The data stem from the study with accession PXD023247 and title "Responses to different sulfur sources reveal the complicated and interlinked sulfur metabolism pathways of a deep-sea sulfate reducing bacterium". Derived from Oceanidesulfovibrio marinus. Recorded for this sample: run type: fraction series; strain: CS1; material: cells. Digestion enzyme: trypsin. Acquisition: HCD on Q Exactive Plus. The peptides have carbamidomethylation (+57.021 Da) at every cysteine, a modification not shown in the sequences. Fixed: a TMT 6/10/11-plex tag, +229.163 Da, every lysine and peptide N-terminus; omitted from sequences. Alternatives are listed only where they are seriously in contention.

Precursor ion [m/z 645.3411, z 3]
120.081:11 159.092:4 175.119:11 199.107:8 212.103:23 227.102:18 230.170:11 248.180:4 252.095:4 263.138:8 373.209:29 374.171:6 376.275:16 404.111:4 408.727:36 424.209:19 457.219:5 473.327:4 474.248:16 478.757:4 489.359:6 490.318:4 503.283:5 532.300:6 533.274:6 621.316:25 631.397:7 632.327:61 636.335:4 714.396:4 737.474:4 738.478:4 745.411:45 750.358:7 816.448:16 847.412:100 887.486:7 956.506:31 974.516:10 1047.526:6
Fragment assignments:
immonium F: 120.081
y1: 175.119
internal-PE-CO: 199.107
internal-PE: 227.102
tag ion: 230.170
internal-PEF: 374.171
y7 2+: 424.209
y4-NH3: 457.219
y4: 474.248
b3: 503.283
y5: 621.316
b4: 632.327
b5: 745.411
y6: 750.358
b6: 816.448
y7: 847.412
b7: 887.486
b8-H2O: 956.506
b8: 974.516
y9: 1047.526
Best match: MAAEIAASLPEFPAMR (99%)
Mods: only the fixed ones
Molecular formula: C83[13C]4H141N20[15N]O24S2
Calculated mass: 1933.0004 Da
Error: +0.5 ppm
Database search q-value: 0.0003
Source protein: Methyltransferase domain-containing protein (DQK91_18680, A0A6P1ZCB1)
Location: 161-176
Species: Oceanidesulfovibrio marinus
Order taken from the database: M1-A3, P13-M15